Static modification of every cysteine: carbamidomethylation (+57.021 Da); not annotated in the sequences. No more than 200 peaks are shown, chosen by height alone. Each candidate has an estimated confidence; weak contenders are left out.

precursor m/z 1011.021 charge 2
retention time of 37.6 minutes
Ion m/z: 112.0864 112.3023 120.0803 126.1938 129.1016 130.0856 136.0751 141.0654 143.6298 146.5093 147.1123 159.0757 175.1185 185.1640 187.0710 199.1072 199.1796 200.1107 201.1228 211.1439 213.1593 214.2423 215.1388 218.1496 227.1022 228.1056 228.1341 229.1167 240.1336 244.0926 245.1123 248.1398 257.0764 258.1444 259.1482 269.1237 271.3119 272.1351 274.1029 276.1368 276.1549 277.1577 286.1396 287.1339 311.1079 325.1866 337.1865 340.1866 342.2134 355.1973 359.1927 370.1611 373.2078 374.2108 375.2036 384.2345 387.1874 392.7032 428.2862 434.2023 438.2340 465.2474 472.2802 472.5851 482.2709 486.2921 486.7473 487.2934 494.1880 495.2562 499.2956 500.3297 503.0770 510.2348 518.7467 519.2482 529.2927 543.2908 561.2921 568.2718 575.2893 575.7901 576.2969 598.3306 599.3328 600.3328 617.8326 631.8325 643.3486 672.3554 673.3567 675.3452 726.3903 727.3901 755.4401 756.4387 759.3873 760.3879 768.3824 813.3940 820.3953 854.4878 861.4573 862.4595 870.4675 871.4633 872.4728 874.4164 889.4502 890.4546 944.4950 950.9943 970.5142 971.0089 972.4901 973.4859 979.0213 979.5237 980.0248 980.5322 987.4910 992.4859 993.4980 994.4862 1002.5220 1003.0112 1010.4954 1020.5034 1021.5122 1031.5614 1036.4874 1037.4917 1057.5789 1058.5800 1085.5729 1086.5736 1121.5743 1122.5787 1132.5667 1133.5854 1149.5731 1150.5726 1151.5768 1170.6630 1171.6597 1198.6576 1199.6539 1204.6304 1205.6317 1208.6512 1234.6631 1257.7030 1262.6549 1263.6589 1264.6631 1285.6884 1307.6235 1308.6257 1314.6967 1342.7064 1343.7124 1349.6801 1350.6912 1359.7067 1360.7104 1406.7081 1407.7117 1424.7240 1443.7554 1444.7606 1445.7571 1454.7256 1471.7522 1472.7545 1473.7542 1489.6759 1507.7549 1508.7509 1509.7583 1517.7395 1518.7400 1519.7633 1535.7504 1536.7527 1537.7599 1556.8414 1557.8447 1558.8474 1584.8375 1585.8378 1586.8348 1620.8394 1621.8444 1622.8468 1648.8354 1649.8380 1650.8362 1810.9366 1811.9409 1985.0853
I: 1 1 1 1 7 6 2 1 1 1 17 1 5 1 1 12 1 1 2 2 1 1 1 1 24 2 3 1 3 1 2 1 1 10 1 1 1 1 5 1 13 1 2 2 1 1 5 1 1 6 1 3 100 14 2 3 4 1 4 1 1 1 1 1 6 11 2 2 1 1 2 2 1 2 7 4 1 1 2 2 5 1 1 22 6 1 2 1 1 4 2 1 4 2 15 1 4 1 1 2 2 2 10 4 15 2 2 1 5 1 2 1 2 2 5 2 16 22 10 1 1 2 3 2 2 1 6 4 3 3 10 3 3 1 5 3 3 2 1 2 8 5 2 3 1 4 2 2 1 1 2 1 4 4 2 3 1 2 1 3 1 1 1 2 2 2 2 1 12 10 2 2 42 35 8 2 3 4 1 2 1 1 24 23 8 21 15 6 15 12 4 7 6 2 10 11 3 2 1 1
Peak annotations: 112.09 imm(R-17); 129.10 y1-18; 130.09 y1-17; 136.08 imm(Y); 147.11 y1; 159.08 int. GE-28; 187.07 int. GE; 199.11 int. PE-28; 200.11 int. PE-28 iso1; 201.12 int. LS; 211.14 int. IP; 227.10 int. PE; 228.11 int. PE iso1; 228.13 b2; 244.09 int. DQ; 258.14 y2-18; 259.15 y2-18 iso1; 274.10 int. SGE; 276.15 y2; 277.16 y2 iso1; 311.11 int. YM(+15.99); 340.19 int. EIP; 355.20 y3-18; 373.21 y3; 374.21 int. M(+15.99)IL; 384.23 b3; 387.19 int. LSGE; 486.29 y4; 487.29 y4 iso1; 510.23 b8-17^2+; 518.75 b8^2+; 519.25 b8^2+ iso1; 575.29 b9^2+; 575.79 b9^2+ iso1; 576.30 b9^2+ iso2; 598.33 b5; 599.33 b5 iso1; 600.33 b5 iso2; 631.83 b10^2+; 672.36 y6; 673.36 y6 iso1; 675.35 b11^2+; 726.39 b6; 727.39 b6 iso1; 759.39 y7; 760.39 y7 iso1; 768.38 b13^2+; 861.46 a7; 862.46 a7 iso1; 872.47 y8; 889.45 b7; 890.45 b7 iso1; 972.49 b8-64; 973.49 b8-64 iso1; 979.02 precursor-64^2+; 979.52 precursor-64^2+ iso1; 980.02 precursor-64^2+ iso2; 980.53 precursor-64^2+ iso3; 1036.49 b8; 1037.49 b8 iso1; 1085.57 b9-64; 1086.57 b9-64 iso1; 1121.57 a9; 1122.58 a9 iso1; 1149.57 b9; 1150.57 b9 iso1; 1151.58 b9 iso2; 1198.66 b10-64; 1199.65 b10-64 iso1; 1234.66 a10; 1262.65 b10; 1263.66 b10 iso1; 1264.66 b10 iso2; 1285.69 b11-64; 1342.71 b12-64; 1343.71 b12-64 iso1; 1349.68 b11; 1350.69 b11 iso1; 1359.71 y12-64; 1360.71 y12-64 iso1; 1406.71 b12; 1407.71 b12 iso1; 1471.75 b13-64; 1472.75 b13-64 iso1; 1473.75 b13-64 iso2; 1507.75 a13; 1508.75 a13 iso1; 1509.76 a13 iso2; 1517.74 b13-18; 1518.74 b13-18 iso1; 1535.75 b13; 1536.75 b13 iso1; 1537.76 b13 iso2; 1584.84 b14-64; 1585.84 b14-64 iso1; 1586.83 b14-64 iso2; 1620.84 a14; 1621.84 a14 iso1; 1622.85 a14 iso2; 1648.84 b14; 1649.84 b14 iso1; 1650.84 b14 iso2; 1810.94 b16-64; 1811.94 b16-64 iso1
Assignment: INRVDQYM(+15.99)ILSGEIPEK (confidence 0.99)
Monoisotopic mass: 2020.0299 Da
Intensity explained: 74%
Cleavages seen: 14 of 16
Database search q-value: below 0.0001
Order not fixed by the main ion series: I1-N2, V4-D5

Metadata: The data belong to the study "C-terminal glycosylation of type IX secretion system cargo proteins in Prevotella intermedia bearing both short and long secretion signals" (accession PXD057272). The sample originates from Prevotella intermedia ATCC 25611 = DSM 20706. Sample details: strain: ATCC 25611; medium: brain-heart infusion and tryptic soy broth with hemin, vitamin K and cysteine; time: 24 h growth. The protease here was trypsin. Spectra from Orbitrap Fusion Lumos.